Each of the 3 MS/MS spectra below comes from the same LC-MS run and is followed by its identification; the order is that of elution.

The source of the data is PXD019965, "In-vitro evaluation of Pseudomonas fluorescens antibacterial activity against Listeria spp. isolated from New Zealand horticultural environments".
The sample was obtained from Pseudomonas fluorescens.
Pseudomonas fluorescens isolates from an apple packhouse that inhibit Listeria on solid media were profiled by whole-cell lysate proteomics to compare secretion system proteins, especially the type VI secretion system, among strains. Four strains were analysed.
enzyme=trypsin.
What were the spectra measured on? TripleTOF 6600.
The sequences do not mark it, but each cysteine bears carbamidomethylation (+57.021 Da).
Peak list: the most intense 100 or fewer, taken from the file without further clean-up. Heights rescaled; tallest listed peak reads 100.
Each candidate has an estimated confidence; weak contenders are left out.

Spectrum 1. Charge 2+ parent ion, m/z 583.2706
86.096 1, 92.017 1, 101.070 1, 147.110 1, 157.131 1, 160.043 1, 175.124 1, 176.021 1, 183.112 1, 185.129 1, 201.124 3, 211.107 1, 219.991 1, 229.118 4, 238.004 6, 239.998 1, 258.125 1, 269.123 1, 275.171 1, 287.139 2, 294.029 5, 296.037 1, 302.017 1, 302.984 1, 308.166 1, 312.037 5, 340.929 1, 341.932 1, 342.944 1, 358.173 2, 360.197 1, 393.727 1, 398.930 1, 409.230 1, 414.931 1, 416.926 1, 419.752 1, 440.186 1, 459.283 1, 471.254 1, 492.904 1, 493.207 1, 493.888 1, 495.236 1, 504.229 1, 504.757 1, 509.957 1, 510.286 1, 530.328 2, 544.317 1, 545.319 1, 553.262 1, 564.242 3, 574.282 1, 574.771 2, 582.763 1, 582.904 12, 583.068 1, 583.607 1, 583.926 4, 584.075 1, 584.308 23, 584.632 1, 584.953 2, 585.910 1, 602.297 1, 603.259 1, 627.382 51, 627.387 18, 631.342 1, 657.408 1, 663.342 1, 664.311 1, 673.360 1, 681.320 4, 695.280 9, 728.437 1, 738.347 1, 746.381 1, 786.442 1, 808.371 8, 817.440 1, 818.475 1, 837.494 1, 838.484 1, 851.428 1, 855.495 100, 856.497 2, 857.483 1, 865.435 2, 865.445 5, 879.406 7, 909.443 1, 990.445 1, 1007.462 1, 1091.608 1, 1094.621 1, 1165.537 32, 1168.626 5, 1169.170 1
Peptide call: ASQAIMACGEK, 90%
PTMs: only the fixed ones; Elemental formula: C46H80N14O17S2; Theoretical neutral mass: 1164.5267 Da; Mass error: -0.1 ppm; Species: Pseudomonas fluorescens
Peak assignments: 147.110: y1; 493.207: y4; 564.242: y5; 695.280: y6; 808.371: y7; 879.406: y8; 1007.462: y9; 504.229: y9^2; 287.139: b3; 358.173: b4; 471.254: b5; 602.297: b6; 990.445: y9-NH3; 495.236: y9-H2O^2; 269.123: b3-H2O; 1165.537: prec; 86.096: imm L/I; 101.070: imm Q

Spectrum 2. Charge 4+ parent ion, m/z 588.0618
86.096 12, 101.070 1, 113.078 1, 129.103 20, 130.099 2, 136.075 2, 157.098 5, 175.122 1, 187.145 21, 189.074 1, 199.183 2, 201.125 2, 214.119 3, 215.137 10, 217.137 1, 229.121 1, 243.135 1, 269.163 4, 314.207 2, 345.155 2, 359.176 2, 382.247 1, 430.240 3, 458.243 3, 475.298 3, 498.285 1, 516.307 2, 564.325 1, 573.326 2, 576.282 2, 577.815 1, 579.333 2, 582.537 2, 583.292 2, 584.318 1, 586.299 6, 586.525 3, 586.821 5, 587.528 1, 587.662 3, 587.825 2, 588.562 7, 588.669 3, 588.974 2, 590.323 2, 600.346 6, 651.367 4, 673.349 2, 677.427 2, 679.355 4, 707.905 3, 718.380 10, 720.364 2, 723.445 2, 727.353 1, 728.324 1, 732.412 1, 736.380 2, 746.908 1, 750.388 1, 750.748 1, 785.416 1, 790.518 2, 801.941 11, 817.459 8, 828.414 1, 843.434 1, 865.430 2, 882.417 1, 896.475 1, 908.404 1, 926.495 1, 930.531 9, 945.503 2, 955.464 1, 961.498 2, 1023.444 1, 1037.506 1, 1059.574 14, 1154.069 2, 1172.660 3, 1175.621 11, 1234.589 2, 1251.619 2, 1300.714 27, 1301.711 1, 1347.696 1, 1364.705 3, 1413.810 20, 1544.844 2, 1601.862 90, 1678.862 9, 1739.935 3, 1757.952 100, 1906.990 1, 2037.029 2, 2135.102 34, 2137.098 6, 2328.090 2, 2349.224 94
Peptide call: TLVEDIGEKLGCGAYVAELRR, 99%
PTMs: only the fixed ones; Elemental formula: C101H169N29O33S; Theoretical neutral mass: 2348.2158 Da; Mass error: +1.0 ppm; Species: Pseudomonas fluorescens
Peak assignments: 175.122: y1; 1251.619: y11; 1364.705: y12; 746.908: y13^2; 1678.862: y15; 896.475: y16^2; 1906.990: y17; 679.355: y18^3; 2135.102: y19; 215.137: b2; 314.207: b3; 1234.589: y11-NH3; 1347.696: y12-NH3; 187.145: a2; 2349.224: prec; 86.096: imm L/I; 136.075: imm Y

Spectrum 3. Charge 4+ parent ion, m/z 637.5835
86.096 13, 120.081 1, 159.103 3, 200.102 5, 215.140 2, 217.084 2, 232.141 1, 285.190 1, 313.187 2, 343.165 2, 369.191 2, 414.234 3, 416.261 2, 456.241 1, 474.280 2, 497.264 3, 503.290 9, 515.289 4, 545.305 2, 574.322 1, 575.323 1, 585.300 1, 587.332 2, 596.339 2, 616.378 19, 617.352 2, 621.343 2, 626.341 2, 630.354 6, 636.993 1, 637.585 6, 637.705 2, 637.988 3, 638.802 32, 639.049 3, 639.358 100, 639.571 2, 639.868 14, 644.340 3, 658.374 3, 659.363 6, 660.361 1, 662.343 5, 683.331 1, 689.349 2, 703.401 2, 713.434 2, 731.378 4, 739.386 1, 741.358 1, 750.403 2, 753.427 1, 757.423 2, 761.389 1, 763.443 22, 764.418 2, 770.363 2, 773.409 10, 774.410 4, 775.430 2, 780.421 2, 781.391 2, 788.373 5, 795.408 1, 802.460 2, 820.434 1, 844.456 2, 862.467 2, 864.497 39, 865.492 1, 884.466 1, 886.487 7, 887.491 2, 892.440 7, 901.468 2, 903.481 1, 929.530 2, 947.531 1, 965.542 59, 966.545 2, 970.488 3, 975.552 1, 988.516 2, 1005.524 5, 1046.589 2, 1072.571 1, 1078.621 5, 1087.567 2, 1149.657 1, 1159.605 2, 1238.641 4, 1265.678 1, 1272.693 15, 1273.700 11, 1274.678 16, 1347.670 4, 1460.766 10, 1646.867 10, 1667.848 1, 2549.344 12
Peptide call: TDINKESISVLNDLIETSKDGQK, 99%
PTMs: none; Elemental formula: C107H183N29O42; Theoretical neutral mass: 2546.3075 Da; Mass error: -1.0 ppm
Peak assignments: 575.323: y5; 662.343: y6; 892.440: y8; 1005.524: y9; 1347.670: y12; 1460.766: y13; 780.421: y14^2; 1646.867: y15; 988.516: y18^2; 217.084: b2; 788.373: b7; 901.468: b8; 1087.567: b10; 739.386: b20^3; 644.340: y6-H2O; 683.331: b6-H2O; 770.363: b7-H2O; 970.488: b9-H2O; 884.466: b16-NH3^2; 637.585: prec^4; 86.096: imm L/I